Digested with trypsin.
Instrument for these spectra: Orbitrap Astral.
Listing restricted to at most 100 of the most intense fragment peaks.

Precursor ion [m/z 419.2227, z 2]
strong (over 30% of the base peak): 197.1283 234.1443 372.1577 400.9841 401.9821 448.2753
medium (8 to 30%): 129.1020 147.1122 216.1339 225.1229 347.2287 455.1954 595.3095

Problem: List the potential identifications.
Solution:
1) ELM[+15.9949]TISK, probability 99%

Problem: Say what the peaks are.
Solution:
234.1443  y2
448.2753  y4
372.1577  b3-H2O
216.1339  y2-H2O
595.3095  y5
347.2287  y3
129.1020  y1-H2O
225.1229  b2-H2O
147.1122  y1

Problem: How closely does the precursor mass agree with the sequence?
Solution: m/z calculated: 419.2230. Resulting error: -0.6 ppm.

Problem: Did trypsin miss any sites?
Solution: The peptide contains none.

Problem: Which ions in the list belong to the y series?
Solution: y1, y2, y3, y4 and y5.

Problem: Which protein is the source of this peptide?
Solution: Dihydrolipoyllysine-residue acetyltransferase component of pyruvate dehydrogenase complex (aceF, P06959), residues 525 to 531.